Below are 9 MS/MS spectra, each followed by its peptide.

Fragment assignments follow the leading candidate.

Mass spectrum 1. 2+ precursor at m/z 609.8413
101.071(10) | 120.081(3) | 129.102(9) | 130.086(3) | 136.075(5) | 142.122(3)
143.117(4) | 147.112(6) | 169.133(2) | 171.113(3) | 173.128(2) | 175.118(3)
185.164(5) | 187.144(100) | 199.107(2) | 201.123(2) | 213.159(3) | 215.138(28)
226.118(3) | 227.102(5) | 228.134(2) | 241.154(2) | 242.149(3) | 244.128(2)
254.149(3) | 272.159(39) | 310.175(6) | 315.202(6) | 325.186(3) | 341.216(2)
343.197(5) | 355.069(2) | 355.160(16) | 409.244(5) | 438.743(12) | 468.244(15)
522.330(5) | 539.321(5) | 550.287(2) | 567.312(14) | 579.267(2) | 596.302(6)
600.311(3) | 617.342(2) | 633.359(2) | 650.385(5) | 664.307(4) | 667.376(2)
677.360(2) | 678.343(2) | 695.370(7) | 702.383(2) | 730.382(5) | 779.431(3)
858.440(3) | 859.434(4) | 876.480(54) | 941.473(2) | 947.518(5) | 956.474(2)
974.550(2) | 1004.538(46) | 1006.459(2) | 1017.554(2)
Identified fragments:
147.112,y1+ +K
310.175,y2+ +Y
409.244,y3+ +V
522.330,y4+ +L
650.385,y5+ +Q
779.431,y6+ +E
876.480,y7+ +P
438.743,y7++
947.518,y8+ +A
1004.538,y9+ +G
215.138,b2+ +TL
272.159,b3+ +G
343.197,b4+ +A
129.102,y1-H2O+
130.086,y1-NH3+
633.359,y5-NH3+
254.149,b3-H2O+
325.186,b4-H2O+
187.144,a2+
315.202,a4+
143.117,internal-LG-CO
171.113,internal-LG
185.164,internal-LV-CO
199.107,internal-PE-CO
213.159,internal-LV
226.118,internal-GAP
227.102,internal-PE
242.149,internal-QL
341.216,internal-QLV
355.160,internal-PEQ
468.244,internal-PEQL
567.312,internal-PEQLV
101.071,Imm-Q
136.075,Imm-Y
Top candidate: TLGAPEQLVYK, secure
Theoretical neutral mass: 1217.6656 Da; Precursor mass error: +2.0 ppm; Explained intensity: 84%

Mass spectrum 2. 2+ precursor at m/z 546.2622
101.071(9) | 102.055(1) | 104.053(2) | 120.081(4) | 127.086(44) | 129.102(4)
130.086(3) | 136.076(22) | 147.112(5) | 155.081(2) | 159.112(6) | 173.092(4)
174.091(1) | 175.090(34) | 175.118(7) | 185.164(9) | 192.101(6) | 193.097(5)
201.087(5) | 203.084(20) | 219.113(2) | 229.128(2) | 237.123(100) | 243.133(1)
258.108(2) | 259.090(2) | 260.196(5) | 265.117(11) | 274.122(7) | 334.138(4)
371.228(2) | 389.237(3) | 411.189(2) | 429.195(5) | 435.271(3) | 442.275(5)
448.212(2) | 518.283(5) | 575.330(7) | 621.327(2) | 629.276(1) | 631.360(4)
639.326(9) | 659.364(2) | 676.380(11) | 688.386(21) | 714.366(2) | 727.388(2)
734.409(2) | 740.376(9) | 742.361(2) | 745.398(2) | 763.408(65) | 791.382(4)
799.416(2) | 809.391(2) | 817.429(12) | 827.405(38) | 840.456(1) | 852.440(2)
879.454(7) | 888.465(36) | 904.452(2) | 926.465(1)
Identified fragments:
175.118,y1+ +R
435.271,y3+ +FL
639.326,y5+ +GM[+15.9949]
740.376,y6+ +T
827.405,y7+ +S
265.117,b2+ +TY
575.330,y5-CH4SO+
676.380,y6-CH4SO+
763.408,y7-CH4SO+
809.391,y7-H2O+
926.465,y8-CH4SO+
334.138,b3-H2O+
237.123,a2+
104.053,Imm-M
120.081,Imm-F
136.076,Imm-Y
Top candidate: TYSTGM[+15.9949]FLR, secure
Theoretical neutral mass: 1090.5117 Da; Precursor mass error: -1.7 ppm; Explained intensity: 49%

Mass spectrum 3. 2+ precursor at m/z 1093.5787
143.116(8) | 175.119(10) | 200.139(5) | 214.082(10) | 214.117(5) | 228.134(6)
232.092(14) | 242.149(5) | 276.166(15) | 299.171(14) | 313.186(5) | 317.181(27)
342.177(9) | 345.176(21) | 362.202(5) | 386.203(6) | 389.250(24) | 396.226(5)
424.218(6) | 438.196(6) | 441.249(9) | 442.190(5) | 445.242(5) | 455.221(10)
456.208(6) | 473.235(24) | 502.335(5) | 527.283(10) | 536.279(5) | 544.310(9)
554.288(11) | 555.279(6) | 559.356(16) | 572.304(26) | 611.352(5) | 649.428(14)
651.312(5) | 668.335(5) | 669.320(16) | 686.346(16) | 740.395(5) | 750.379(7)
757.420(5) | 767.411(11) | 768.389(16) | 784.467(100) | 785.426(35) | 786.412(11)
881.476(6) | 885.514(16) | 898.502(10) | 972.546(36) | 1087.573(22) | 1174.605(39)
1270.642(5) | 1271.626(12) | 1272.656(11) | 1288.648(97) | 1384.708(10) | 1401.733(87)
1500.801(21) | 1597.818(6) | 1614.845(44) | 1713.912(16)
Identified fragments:
175.119,y1+ +R
276.166,y2+ +T
389.250,y3+ +L
502.335,y4+ +L
559.356,y5+ +G
784.467,y7+ +PQ
885.514,y8+ +T
972.546,y9+ +S
1087.573,y10+ +D
1174.605,y11+ +S
1288.648,y12+ +N
1401.733,y13+ +I
1500.801,y14+ +V
1614.845,y15+ +N
1713.912,y16+ +V
232.092,b3+ +SSG
345.176,b4+ +I
473.235,b5+ +Q
572.304,b6+ +V
686.346,b7+ +N
898.502,b9+ +VI
1270.642,y12-H2O+
1271.626,y12-NH3+
1384.708,y13-NH3+
1597.818,y15-NH3+
214.082,b3-H2O+
455.221,b5-H2O+
456.208,b5-NH3+
554.288,b6-H2O+
555.279,b6-NH3+
668.335,b7-H2O+
669.320,b7-NH3+
767.411,b8-H2O+
768.389,b8-NH3+
881.476,b9-NH3+
317.181,a4+
445.242,a5+
544.310,a6+
200.139,internal-QV-CO
214.117,internal-VN
228.134,internal-QV
242.149,internal-IQ
299.171,internal-GIQ
313.186,internal-VNV
342.177,internal-QVN
386.203,internal-SGIQ
396.226,internal-PQGL
441.249,internal-QVNV
Top candidate: SSGIQVNVINSDSTPQGLLTR, secure
Theoretical neutral mass: 2185.1339 Da; Precursor mass error: +4.1 ppm; Explained intensity: 86%

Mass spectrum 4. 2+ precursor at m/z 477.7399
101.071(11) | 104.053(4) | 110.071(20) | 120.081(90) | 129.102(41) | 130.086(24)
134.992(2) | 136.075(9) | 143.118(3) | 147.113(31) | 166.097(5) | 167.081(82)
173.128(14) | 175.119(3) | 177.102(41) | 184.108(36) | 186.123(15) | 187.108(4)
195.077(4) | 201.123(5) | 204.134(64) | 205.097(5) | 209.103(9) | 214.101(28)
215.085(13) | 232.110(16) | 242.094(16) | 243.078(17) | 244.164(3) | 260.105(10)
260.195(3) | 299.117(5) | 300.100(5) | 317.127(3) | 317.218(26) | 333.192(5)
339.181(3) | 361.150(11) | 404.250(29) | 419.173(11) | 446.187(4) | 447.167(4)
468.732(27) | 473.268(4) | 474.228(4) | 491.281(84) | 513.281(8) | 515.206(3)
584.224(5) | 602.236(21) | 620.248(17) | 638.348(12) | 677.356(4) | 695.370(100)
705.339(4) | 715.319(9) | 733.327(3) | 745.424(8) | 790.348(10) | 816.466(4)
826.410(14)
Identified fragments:
147.113,y1+ +K
204.134,y2+ +G
317.218,y3+ +L
404.250,y4+ +S
491.281,y5+ +S
638.348,y6+ +F
695.370,y7+ +G
826.410,y8+ +M
260.105,b2+ +QM
317.127,b3+ +G
129.102,y1-H2O+
130.086,y1-NH3+
186.123,y2-H2O+
187.108,y2-NH3+
473.268,y5-H2O+
677.356,y7-H2O+
339.181,y7-H2O++
242.094,b2-H2O+
243.078,b2-NH3+
299.117,b3-H2O+
300.100,b3-NH3+
446.187,b4-H2O+
447.167,b4-NH3+
620.248,b6-H2O+
733.327,b7-H2O+
790.348,b8-H2O+
101.071,a1+
232.110,a2+
468.732,precursor-H2O++
173.128,internal-SL-CO
177.102,internal-GF-CO
201.123,internal-SL
205.097,internal-GF
104.053,Imm-M
120.081,Imm-F
Top candidate: QMGFSSLGK, secure
Theoretical neutral mass: 953.4641 Da; Precursor mass error: +1.3 ppm; Explained intensity: 71%

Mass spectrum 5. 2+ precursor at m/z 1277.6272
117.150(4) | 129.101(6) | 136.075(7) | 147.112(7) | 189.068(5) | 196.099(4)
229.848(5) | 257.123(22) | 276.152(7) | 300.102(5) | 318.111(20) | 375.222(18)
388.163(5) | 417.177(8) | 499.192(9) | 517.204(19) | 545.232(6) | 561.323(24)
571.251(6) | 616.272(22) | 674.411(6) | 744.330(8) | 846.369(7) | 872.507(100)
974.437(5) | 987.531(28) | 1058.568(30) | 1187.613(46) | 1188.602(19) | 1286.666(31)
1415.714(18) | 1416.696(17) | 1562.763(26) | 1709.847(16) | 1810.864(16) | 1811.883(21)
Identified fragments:
147.112,y1+ +K
276.152,y2+ +E
375.222,y3+ +V
561.323,y5+ +SV
674.411,y6+ +L
872.507,y8+ +PT
987.531,y9+ +D
1058.568,y10+ +A
1187.613,y11+ +E
1286.666,y12+ +V
1415.714,y13+ +E
1709.847,y15+ +FF
257.123,b3+ +AQG
388.163,b4+ +M
517.204,b5+ +E
616.272,b6+ +V
744.330,b7+ +Q
129.101,y1-H2O+
499.192,b5-H2O+
974.437,b9-H2O+
189.068,internal-GM
300.102,internal-GME-H2O
318.111,internal-GME
417.177,internal-GMEV
Top candidate: AQGMEVQTFFEVEADPTLSVVEK, secure
Theoretical neutral mass: 2553.2309 Da; Precursor mass error: +3.5 ppm; Explained intensity: 77%

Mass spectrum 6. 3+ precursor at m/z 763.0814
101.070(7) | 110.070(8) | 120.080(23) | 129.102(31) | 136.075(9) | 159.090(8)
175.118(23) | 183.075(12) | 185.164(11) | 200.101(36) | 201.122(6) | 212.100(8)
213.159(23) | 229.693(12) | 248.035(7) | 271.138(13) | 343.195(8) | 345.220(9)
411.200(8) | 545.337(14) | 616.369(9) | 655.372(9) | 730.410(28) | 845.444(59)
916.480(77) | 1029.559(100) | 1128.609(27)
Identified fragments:
175.118,y1+ +R
345.220,y3+ +AV
545.337,y5+ +SL
616.369,y6+ +A
730.410,y7+ +N
845.444,y8+ +D
916.480,y9+ +A
1029.559,y10+ +L
1128.609,y11+ +V
200.101,b2+ +AQ
271.138,b3+ +A
655.372,b7+
183.075,b2-NH3+
411.200,b5-H2O+
185.164,internal-VL-CO
201.122,internal-LS
213.159,internal-VL
343.195,internal-ASAI
101.070,Imm-Q
Top candidate: AQASAILSTSQTVLADNASLAVR, secure
Theoretical neutral mass: 2286.2179 Da; Precursor mass error: +1.9 ppm; Explained intensity: 82%

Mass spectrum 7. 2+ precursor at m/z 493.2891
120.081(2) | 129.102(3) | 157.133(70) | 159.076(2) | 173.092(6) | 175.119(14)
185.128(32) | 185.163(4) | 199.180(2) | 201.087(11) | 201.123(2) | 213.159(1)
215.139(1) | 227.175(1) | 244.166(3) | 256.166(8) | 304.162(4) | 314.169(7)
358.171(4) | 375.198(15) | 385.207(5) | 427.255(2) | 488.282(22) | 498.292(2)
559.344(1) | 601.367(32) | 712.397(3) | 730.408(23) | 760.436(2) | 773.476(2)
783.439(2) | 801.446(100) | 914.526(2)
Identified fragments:
175.119,y1+ +R
304.162,y2+ +E
375.198,y3+ +A
488.282,y4+ +L
601.367,y5+ +L
730.408,y6+ +E
801.446,y7+ +A
914.526,y8+ +I
185.128,b2+ +AI
256.166,b3+ +A
385.207,b4+ +E
498.292,b5+ +L
358.171,y3-NH3+
712.397,y6-H2O+
783.439,y7-H2O+
157.133,a2+
173.092,internal-AE-CO
199.180,internal-LL-CO
201.087,internal-AE
227.175,internal-LL
314.169,internal-IAE
427.255,internal-IAEL
Top candidate: AIAELLAER, secure
Theoretical neutral mass: 984.5604 Da; Precursor mass error: +3.3 ppm; Explained intensity: 94%

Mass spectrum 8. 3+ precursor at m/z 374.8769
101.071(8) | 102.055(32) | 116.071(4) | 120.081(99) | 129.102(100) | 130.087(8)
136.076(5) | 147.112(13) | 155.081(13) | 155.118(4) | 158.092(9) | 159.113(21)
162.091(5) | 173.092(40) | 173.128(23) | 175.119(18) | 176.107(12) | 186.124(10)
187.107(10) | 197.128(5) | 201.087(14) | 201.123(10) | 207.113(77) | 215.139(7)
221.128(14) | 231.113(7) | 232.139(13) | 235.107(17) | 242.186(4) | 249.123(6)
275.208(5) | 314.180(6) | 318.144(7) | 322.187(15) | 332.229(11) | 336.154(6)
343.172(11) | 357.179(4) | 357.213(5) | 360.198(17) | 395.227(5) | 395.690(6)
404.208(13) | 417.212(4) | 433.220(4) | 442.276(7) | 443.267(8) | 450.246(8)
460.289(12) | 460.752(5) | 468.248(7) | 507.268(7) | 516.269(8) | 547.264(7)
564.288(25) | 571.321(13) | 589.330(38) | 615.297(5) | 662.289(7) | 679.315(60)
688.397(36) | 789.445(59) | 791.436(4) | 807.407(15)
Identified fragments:
147.112,y1+ +K
275.208,y2+ +K
332.229,y3+ +G
460.289,y4+ +Q
589.330,y5+ +E
688.397,y6+ +V
789.445,y7+ +T
395.227,y7++
187.107,b2+ +VS
129.102,y1-H2O+
130.087,y1-NH3+
442.276,y4-H2O+
571.321,y5-H2O+
417.212,b4-H2O+
159.113,a2+
314.180,internal-QGK
318.144,internal-SFT-H2O
336.154,internal-SFT
357.179,internal-VEQ
101.071,Imm-Q
102.055,Imm-E
120.081,Imm-F
Top candidate: VSFTVEQGKK, secure
Theoretical neutral mass: 1121.6081 Da; Precursor mass error: +0.7 ppm; Explained intensity: 48%

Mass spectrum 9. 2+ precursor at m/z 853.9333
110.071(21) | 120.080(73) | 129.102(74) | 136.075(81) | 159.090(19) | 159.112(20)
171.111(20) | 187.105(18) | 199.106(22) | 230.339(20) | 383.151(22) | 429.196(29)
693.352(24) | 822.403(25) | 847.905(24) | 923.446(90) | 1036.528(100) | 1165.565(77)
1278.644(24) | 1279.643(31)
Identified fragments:
693.352,y6+
822.403,y7+ +E
923.446,y8+ +T
1036.528,y9+ +L
1165.565,y10+ +E
1278.644,y11+ +L
199.106,b2+ +TP
429.196,b4+ +TE
171.111,a2+
159.112,internal-VS-CO
187.105,internal-VS
120.080,Imm-F
1279.643,y11+ 13C
Top candidate: TPTELELTEQFGVSR, probable
Theoretical neutral mass: 1705.8523 Da; Precursor mass error: -0.1 ppm; Explained intensity: 68%

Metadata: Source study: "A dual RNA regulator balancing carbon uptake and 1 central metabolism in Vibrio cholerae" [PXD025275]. The material is from Vibrio cholerae O1 biovar El Tor str. N16961. Anti-FLAG co-immunoprecipitation from mid-log LB cultures; SP3 cleanup, reduction, alkylation, trypsin digestion; nanoLC on Acclaim PepMap C18 (50 cm) coupled to Q Exactive Plus; Proteome Discoverer SequestHT search. Recorded for this sample: material: cell lysate immunoprecipitate; genotype: wild type with empty vector control; treatment: anti-FLAG pull-down; medium: LB; time: mid-log phase. Digestion protease: trypsin. The fragmentation method was HCD, and the measurements were made on Q Exactive Plus.